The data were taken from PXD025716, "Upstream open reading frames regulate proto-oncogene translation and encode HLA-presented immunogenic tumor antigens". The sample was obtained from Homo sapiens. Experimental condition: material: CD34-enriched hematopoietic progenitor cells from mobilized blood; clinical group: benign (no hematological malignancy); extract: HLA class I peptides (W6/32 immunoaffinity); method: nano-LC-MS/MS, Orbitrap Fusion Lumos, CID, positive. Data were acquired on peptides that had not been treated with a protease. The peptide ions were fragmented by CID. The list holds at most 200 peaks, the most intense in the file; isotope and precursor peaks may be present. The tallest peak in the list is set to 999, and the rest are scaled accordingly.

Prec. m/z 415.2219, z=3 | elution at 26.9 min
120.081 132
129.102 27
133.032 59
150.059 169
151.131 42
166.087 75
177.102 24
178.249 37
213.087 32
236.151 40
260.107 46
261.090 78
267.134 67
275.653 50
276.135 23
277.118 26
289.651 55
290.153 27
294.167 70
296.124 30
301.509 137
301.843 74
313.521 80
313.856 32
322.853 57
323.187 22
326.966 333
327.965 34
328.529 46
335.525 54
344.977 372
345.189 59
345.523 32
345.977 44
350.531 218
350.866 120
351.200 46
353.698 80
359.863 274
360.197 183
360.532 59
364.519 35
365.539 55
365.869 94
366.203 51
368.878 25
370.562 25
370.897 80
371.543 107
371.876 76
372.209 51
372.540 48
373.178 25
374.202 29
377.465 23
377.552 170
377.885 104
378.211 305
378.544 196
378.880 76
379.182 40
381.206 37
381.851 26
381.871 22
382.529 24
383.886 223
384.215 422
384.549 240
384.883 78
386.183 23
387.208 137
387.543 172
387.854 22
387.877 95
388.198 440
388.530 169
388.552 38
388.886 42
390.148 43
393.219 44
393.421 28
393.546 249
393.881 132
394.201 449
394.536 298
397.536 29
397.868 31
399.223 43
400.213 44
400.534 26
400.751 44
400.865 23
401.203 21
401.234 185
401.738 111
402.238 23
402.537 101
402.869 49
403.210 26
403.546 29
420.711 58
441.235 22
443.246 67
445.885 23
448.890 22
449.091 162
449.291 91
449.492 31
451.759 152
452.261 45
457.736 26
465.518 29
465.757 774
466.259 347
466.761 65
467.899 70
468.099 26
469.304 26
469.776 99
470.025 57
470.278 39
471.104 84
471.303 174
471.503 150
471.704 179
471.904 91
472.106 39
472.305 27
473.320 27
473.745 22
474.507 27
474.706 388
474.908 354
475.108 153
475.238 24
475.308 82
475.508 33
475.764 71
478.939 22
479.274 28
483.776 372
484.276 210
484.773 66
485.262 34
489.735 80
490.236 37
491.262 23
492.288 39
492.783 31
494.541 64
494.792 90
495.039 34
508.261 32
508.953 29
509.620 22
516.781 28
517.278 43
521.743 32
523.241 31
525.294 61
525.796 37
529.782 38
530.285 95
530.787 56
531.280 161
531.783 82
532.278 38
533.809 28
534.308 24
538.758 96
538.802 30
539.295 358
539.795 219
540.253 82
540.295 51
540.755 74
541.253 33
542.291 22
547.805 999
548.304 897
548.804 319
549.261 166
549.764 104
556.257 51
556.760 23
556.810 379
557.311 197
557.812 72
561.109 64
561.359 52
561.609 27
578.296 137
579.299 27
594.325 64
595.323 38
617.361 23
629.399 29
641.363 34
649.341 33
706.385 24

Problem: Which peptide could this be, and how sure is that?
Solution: HRFHKIFQM - 99%

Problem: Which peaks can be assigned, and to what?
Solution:
120.08  immonium F
150.06  y1
260.11  y2-18
261.09  y2-17
289.65  b4^2
290.15  b4^2 iso1
294.17  b2
345.19  b5-17^2
353.70  b5^2
401.23  b6-18^2
401.74  b6-18^2 iso1
402.24  b6-18^2 iso2
441.24  b3
483.78  b7^2
484.28  b7^2 iso1
484.77  b7^2 iso2
538.80  b8-18^2
539.30  b8-17^2
539.80  b8-17^2 iso1
540.30  b8-17^2 iso2
547.81  b8^2
548.30  b8^2 iso1
548.80  b8^2 iso2
578.30  b4
579.30  b4 iso1
649.34  y5-17
706.39  b5

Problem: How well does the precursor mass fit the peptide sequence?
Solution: -0.4 ppm, based on a calculated m/z of 415.2221.